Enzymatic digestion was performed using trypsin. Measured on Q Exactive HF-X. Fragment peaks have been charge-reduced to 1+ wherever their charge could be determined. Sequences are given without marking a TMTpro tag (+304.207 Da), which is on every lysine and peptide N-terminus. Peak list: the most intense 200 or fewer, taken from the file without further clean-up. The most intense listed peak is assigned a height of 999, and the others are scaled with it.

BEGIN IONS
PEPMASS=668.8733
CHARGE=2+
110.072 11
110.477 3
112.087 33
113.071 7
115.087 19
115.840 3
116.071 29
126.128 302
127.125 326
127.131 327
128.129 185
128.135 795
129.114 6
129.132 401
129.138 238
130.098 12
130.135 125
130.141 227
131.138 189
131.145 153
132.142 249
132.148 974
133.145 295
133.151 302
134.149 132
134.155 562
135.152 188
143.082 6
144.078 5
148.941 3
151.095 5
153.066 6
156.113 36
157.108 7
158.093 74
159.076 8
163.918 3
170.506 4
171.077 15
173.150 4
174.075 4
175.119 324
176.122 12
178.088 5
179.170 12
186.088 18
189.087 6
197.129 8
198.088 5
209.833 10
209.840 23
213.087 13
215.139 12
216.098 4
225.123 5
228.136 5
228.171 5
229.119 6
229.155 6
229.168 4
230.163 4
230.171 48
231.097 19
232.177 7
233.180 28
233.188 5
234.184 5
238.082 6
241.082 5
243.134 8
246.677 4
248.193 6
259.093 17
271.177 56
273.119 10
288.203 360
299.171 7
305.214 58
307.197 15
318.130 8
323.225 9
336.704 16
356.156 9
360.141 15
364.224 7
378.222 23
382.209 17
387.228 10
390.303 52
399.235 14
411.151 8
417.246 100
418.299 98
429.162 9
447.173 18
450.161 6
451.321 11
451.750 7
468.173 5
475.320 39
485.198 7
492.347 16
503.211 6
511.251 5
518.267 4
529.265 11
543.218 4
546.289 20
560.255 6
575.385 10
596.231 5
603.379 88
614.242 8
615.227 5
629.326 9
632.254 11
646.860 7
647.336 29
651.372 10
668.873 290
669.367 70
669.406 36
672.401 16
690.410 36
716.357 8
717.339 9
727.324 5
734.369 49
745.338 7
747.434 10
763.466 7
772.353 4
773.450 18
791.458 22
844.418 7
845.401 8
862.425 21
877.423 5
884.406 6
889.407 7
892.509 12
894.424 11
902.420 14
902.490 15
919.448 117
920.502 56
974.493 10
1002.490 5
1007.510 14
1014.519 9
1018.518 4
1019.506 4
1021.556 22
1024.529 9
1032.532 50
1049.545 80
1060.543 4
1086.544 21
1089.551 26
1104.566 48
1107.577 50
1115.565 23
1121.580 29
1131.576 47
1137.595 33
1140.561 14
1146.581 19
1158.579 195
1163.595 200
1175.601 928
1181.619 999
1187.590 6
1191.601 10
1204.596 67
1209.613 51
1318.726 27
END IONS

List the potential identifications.
LGQSTEELR
Estimated probability: 0.99

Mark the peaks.
R-NH3 immonium at 112.087, reporter ion at 126.128, reporter ion at 127.125, reporter ion at 127.131, reporter ion at 128.129, reporter ion at 128.135, R immonium at 129.114, reporter ion at 129.132, reporter ion at 129.138, reporter ion at 130.135, reporter ion at 130.141, reporter ion at 131.138, reporter ion at 131.145, reporter ion at 132.142, reporter ion at 132.148, reporter ion at 133.145, reporter ion at 133.151, reporter ion at 134.149, reporter ion at 134.155, reporter ion at 135.152, y1-H2O at 157.108, y1-NH3 at 158.093, y1 at 175.119, y1 13C at 176.122, y2-NH3 at 271.177, internal GQS at 273.119, y2 at 288.203, whole tag at 305.214, internal STE at 318.130, internal TEE at 360.141, a1 at 390.303, y3-H2O at 399.235, y3 at 417.246, b1 at 418.299, internal STEE at 447.173, b2 at 475.320, y4-NH3 at 529.265, y4 at 546.289, a3 at 575.385, b3 at 603.379, y5-H2O at 629.326, y5 at 647.336, p++ at 668.873, b4-H2O at 672.401, b4 at 690.410, y6-H2O at 716.357, y6-NH3 at 717.339, y6 at 734.369, a5 at 763.466, b5-H2O at 773.450, b5 at 791.458, y7-H2O at 844.418, y7-NH3 at 845.401, y7 at 862.425, a6 at 892.509, y8-NH3 at 902.420, b6-H2O at 902.490, y8 at 919.448, b6 at 920.502, b7 at 1049.545

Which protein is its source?
Apolipoprotein E (APOE, P02649), residues 144 to 152.

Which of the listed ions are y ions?
y1, y2, y3, y4, y5, y6, y7 and y8.